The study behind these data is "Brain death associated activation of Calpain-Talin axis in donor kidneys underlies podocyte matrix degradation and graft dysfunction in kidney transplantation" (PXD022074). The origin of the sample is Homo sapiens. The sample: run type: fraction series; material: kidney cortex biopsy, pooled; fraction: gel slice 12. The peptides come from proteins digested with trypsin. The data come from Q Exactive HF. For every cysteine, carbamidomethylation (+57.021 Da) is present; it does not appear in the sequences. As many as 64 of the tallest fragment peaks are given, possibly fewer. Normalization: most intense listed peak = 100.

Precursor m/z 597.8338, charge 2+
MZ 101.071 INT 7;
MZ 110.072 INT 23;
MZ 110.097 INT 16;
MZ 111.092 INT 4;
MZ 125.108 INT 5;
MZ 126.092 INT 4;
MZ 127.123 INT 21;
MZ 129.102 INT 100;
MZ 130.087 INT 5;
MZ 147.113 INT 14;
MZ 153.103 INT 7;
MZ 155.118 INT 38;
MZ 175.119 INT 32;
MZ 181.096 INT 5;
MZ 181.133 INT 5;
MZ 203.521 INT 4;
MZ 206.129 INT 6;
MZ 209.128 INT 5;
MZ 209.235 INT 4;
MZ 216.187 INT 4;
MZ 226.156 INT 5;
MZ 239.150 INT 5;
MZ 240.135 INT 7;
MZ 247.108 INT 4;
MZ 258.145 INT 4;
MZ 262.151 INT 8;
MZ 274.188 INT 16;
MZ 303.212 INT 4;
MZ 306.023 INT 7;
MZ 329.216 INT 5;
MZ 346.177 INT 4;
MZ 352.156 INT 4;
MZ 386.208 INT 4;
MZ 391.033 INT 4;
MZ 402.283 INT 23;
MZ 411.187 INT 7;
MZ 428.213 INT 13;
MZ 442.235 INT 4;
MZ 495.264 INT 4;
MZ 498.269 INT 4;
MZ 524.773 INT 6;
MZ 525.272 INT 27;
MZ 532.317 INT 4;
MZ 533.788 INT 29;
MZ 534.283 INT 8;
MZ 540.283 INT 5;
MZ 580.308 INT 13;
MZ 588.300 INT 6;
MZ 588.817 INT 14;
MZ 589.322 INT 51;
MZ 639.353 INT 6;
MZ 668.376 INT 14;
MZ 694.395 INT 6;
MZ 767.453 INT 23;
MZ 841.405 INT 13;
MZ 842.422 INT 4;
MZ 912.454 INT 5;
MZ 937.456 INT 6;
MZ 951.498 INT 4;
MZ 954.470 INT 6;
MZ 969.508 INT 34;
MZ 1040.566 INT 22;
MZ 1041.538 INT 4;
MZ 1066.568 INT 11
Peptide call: (+26.02)-KASDVHEVRK (likely)
Measured neutral mass: 1193.653 Da
Annotated peaks:
147.113 → y1
303.212 → y2
402.283 → y3
668.376 → y5
767.453 → y6
969.508 → y8
1040.566 → y9
155.118 → b1
226.156 → b2
428.213 → b4
524.773 → b9 2+
129.102 → y1-H2O
130.087 → y1-NH3
951.498 → y8-H2O
209.128 → b2-NH3
411.187 → b4-NH3
127.123 → a1
588.817 → p-H2O 2+
589.322 → p-NH3 2+
110.072 → immonium H